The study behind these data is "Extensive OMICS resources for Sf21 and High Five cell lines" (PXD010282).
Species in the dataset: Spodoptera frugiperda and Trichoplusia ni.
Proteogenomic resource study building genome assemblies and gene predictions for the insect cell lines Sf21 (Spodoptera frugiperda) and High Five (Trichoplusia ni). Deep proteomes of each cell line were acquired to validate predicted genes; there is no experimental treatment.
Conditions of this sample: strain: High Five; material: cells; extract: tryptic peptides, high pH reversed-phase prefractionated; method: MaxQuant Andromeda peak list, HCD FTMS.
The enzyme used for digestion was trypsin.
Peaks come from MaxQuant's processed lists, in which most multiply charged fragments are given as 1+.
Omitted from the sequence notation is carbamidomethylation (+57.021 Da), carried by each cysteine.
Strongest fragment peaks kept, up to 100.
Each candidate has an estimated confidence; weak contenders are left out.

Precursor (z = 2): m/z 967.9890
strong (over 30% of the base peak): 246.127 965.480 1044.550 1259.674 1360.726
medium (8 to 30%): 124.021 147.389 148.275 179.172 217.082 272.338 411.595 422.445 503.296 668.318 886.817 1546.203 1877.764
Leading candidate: SELSSATSQGEELLTQVR
Reliability: 90%
PTMs: none | Elemental formula: C79H135N23O33 | Calculated monoisotopic mass: 1933.9593 Da | Error: +2.2 ppm | Bonds covered: 5 of 17 | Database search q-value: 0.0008 | From protein: Guanine nucleotide exchange factor DBS-like isoform X1 (LOC113496810, A0A7E5VUE9) | Neutral mass: 1933.963 Da | Residues the ladder does not order: S1-E2, L3-A6, S8-Q9, G10-L14, T15-R18
Explained peaks: 217.082: b2, 503.296: y4, 1044.550: y9, 1259.674: y11, 1360.726: y12